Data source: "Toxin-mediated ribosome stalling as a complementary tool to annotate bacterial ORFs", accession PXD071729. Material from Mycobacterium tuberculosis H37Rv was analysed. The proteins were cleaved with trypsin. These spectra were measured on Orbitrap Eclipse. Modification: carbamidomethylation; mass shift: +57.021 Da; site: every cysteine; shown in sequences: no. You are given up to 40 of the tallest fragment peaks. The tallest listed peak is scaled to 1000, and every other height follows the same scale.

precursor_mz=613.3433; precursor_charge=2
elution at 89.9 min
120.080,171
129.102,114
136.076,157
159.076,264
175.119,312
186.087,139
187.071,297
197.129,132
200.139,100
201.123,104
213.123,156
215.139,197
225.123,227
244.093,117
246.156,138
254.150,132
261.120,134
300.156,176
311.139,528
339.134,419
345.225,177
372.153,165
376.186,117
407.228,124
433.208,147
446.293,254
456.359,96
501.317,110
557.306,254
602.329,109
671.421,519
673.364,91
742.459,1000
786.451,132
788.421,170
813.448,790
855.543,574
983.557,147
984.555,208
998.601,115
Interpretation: ELGLPEEIVAR, 0.99
Molecular formula: C54H92N14O18; Precursor mass error: +0.5 ppm; Matched intensity: 25%; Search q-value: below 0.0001; From protein: GMP synthase [glutamine-hydrolyzing] (guaA, P9WMS7); Location: 389-399; Species: Mycobacterium tuberculosis; Neutral mass: 1224.672 Da; Stretches of unproven order: E1-L2, P5-I8
Ions assigned: 813.448 y(7), 175.119 y(1), 225.123 b(2)-H2O, 215.139 a(2), 345.225 y(3), 300.156 b(3), 983.557 y(9), 246.156 y(2), 407.228 y(7) 2+
Apparently also in the isolation window: QVVILAAGLDAR (2+, m/z 613.37): 602.329 y(6), 673.364 y(7), 786.451 y(8), 998.601 y(10)